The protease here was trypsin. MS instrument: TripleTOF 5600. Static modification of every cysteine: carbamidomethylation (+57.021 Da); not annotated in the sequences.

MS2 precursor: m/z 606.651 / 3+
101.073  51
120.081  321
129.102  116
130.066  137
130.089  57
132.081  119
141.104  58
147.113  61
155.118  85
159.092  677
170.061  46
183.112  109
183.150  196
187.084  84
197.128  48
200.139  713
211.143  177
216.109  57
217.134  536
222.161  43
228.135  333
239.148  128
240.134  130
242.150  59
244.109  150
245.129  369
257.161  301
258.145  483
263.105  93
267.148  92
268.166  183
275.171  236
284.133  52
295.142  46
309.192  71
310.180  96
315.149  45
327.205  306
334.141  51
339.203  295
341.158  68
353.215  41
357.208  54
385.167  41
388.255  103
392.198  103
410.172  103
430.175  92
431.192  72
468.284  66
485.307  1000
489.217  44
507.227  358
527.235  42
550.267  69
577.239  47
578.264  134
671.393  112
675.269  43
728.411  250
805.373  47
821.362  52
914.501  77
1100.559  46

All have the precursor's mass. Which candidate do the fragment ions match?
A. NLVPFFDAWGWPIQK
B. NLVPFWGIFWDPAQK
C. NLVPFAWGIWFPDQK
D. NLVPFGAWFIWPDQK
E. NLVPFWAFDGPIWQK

Choice A, NLVPFFDAWGWPIQK. How many b and y ions does each candidate match? 10 for A, 4 for B, 4 for C, 4 for D and 6 for E.

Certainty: high
Peak annotations: 147.113: y1 +K; 275.171: y2 +Q; 388.255: y3 +I; 485.307: y4 +P; 671.393: y5 +W; 728.411: y6 +G; 914.501: y7 +W; 1100.559: y9 +DA; 228.135: b2 +NL; 327.205: b3 +V; 129.102: y1-H2O; 257.161: y2-H2O; 258.145: y2-NH3; 468.284: y4-NH3; 309.192: b3-H2O; 310.180: b3-NH3; 200.139: a2; 197.128: internal VP; 217.134: internal PF-CO; 242.150: internal IQ; 244.109: internal WG; 245.129: internal PF; 263.105: internal FD; 315.149: internal AWG; 334.141: internal FDA; 339.203: internal PIQ; 392.198: internal PFF; 410.172: internal FFD; 430.175: internal DAWG; 507.227: internal PFFD; 578.264: internal PFFDA; 101.073: Imm-Q; 120.081: Imm-F; 159.092: Imm-W